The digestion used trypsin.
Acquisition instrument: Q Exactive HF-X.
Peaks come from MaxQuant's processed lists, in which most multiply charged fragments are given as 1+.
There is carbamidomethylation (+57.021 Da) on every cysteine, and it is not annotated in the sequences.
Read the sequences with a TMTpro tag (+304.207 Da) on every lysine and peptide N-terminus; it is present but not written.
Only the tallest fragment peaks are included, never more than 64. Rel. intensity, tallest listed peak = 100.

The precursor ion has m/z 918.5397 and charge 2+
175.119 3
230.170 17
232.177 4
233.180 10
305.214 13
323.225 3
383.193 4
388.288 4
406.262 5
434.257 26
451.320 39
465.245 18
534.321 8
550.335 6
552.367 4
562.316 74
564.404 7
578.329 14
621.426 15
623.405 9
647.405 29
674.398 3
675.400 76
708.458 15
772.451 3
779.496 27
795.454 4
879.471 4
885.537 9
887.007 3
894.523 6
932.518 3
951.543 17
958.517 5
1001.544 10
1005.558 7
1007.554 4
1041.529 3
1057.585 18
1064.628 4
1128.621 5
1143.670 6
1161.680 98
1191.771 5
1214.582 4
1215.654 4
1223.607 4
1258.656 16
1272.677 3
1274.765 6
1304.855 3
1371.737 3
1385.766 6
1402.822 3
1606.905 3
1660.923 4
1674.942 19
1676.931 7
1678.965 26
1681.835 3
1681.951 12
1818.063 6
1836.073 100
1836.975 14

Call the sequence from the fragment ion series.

Precursor m/z 918.5397 at 2+ works out to 1835.065 Da neutral mass.

Reading the y ions from the C-terminus, with water plus a proton (19.018) as the start:
y1 451.320: +432.302 = K(+304.21)
y2 564.404: +113.084 = L/I
y3 621.426: +57.022 = G
y4 708.458: +87.032 = S
y5 779.496: +71.038 = A
y6 894.523: +115.027 = D
y7 951.543: +57.020 = G
y8 1064.628: +113.085 = L/I
y9 1161.680: +97.052 = P
y10 1274.765: +113.085 = L/I
y11 1402.822: +128.057 = Q
From the final y ion to the full peptide (MH+): 433.25 = E with the terminal +304.21

b series read N-terminus first; origin at a proton (1.007):
b1 434.257: +433.250 = E with the terminal +304.21
b2 562.316: +128.059 = Q
b3 675.400: +113.084 = L/I
b4 772.451: +97.051 = P
b5 885.537: +113.086 = L/I
b7 1057.585: +172.048 = perhaps D + G (order unknown)
b8 1128.621: +71.036 = A
b9 1215.654: +87.033 = S
b10 1272.677: +57.023 = G
b11 1385.766: +113.089 = L/I
From the final b ion to the full peptide (MH+, water subtracted): 432.30 = K(+304.21)

The sequence assigned to this spectrum is EQIPLGDASGLK, and its computed mass is 1835.065 Da. Note that the steps do not separate L from I.

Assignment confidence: confident
Identified fragments: 451.320 [y1]; 564.404 [y2]; 621.426 [y3]; 708.458 [y4]; 779.496 [y5]; 894.523 [y6]; 951.543 [y7]; 1064.628 [y8]; 1161.680 [y9]; 1274.765 [y10]; 1402.822 [y11]; 434.257 [b1]; 562.316 [b2]; 675.400 [b3]; 772.451 [b4]; 885.537 [b5]; 1057.585 [b7]; 1128.621 [b8]; 1215.654 [b9]; 1272.677 [b10]; 1385.766 [b11]; 1143.670 [y9-18]; 406.262 [a1]; 534.321 [a2]; 647.405 [a3]; 1836.073 [precursor]; 383.193 [int. PLGD]; 305.214 [intact tag]